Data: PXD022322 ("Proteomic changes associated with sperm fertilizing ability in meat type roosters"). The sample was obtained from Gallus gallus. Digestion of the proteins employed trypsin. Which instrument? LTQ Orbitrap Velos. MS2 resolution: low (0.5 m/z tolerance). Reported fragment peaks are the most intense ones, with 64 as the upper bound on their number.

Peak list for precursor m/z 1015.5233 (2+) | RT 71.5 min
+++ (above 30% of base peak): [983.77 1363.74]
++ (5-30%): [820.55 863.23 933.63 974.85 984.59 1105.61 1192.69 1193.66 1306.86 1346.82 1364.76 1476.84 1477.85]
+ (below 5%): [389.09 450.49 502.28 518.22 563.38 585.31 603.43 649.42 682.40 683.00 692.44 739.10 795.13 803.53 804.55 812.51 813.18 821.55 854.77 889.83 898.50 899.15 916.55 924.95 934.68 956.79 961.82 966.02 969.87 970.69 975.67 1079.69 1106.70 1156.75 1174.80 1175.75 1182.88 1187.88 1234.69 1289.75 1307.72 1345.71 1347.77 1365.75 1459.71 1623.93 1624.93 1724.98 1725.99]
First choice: M(ox)SATFIGNSTAIQELFKR, tentative; MSSTFIGNSTAIQELFKR, speculative
More than one peptide fits the precursor and some of the fragments.
Assigned peaks (best match): y12 = 1363.74 | y12 13C = 1364.76 | y13 = 1476.84 | y6 = 820.55 | y9 = 1105.61 | y11 = 1306.86 | y10 = 1192.69 | y7 = 933.63 | y12-17 = 1346.82 | y13 13C = 1477.85 | y15^2 = 863.23 | y7 13C = 934.68 | y11 13C = 1307.72 | y14 13C = 1624.93 | y14 = 1623.93 | y13^2 = 739.10 | y5 = 692.44 | y4 = 563.38 | y6 13C = 821.55 | y16^2 = 898.50 | y15 13C = 1725.99 | y9 13C = 1106.70 | y12-17 13C = 1347.77 | y14^2 = 812.51 | y3 = 450.49 | y15 = 1724.98 | y10-18 = 1174.80 | y12-18 = 1345.71 | y11-17 = 1289.75 | b4-18 = 389.09 | y12^2 = 682.40